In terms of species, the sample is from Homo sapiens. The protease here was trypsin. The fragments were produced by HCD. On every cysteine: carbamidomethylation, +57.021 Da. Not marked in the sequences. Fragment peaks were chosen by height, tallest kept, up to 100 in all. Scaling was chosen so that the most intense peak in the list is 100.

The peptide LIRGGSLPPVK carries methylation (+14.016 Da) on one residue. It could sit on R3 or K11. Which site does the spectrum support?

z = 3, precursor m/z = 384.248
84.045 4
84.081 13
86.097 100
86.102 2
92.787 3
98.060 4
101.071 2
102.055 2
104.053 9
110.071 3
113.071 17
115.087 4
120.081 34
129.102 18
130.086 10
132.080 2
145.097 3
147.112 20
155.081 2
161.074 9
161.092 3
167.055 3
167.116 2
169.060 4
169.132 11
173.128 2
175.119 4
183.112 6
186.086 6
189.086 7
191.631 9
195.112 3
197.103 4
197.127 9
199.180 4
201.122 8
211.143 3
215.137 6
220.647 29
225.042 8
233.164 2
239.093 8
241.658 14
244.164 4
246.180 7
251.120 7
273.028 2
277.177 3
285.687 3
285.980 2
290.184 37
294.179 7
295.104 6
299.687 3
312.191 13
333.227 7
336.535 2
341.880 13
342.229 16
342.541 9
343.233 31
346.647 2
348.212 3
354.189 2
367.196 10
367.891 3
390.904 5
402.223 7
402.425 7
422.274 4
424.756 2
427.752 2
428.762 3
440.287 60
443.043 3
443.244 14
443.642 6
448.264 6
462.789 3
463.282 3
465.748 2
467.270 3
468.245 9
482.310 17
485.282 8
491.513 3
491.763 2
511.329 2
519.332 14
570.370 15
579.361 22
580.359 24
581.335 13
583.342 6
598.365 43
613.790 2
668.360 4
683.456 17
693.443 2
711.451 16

Assigned site R3: LIR(+14.02)GGSLPPVK. y3 at 343.233, y4 at 440.287 and b6 at 598.365 can be explained by R3 but not by K11.

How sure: secure, 99%
Assigned peaks: 84.081 (immonium K-NH3), 86.097 (immonium L/I), 129.102 (y1-H2O), 130.086 (y1-NH3), 147.112 (y1), 167.116 (internal PP-CO), 169.132 (internal PV-CO), 173.128 (internal SL-CO), 183.112 (internal SL-H2O), 195.112 (internal PP), 197.127 (internal PV), 199.180 (a2), 201.122 (internal SL), 211.143 (internal LP), 220.647 (y4++), 246.180 (y2), 294.179 (internal PPV), 299.687 (b6++), 312.191 (y6-NH3++), 343.233 (y3), 422.274 (y4-H2O), 440.287 (y4), 462.789 (y9++), 511.329 (b5), 519.332 (y10++), 570.370 (a6), 580.359 (b6-H2O), 581.335 (b6-NH3), 598.365 (b6), 683.456 (a7), 693.443 (b7-H2O), 711.451 (b7)